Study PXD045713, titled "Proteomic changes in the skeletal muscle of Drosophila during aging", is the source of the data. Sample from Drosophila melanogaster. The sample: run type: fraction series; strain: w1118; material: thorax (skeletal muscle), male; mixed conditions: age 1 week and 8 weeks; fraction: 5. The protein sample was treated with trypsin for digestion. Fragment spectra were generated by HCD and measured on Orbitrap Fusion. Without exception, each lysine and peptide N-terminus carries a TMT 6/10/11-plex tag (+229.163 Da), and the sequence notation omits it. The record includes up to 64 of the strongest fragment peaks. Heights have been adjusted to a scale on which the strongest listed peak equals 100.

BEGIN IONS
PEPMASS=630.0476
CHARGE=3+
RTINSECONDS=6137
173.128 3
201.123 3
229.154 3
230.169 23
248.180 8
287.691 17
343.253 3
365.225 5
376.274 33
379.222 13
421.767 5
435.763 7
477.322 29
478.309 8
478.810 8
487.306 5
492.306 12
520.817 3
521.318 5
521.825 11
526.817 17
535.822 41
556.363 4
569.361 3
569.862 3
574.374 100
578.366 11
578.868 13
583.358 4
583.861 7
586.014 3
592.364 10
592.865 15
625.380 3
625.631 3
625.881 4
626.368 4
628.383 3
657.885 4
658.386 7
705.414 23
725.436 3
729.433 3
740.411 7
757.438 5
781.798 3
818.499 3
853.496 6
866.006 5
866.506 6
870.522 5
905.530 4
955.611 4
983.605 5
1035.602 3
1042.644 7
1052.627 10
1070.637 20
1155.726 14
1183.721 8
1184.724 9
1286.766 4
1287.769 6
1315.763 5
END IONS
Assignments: int. LS-CO at 173.13; int. LS at 201.12; tag ion at 230.17; y3^2 at 287.69; b1 at 343.25; y1 at 376.27; b4^2 at 379.22; b5^2 at 435.76; y2 at 477.32; b6^2 at 492.31; b7-H2O^2 at 526.82; b7^2 at 535.82; y3-H2O at 556.36; y3 at 574.37; b8-H2O^2 at 583.36; b8^2 at 592.36; b9^2 at 657.89; y4 at 705.41; b4-NH3 at 740.41; b4 at 757.44; y5 at 818.50; b5-NH3 at 853.50; b5 at 870.52; y6 at 905.53; a6 at 955.61; b6 at 983.61; a7 at 1042.64; b7-H2O at 1052.63; b7 at 1070.64; a8 at 1155.73; b8 at 1183.72; b8+i at 1184.72
Best candidate: LREELLSIMPTK (high)
PTMs: only the fixed ones; Precursor mass error: -3.1 ppm; Backbone bonds with an ion: 9 of 11; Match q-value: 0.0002; Precursor neutral mass: 1887.121 Da; Stretches of unproven order: R2-E4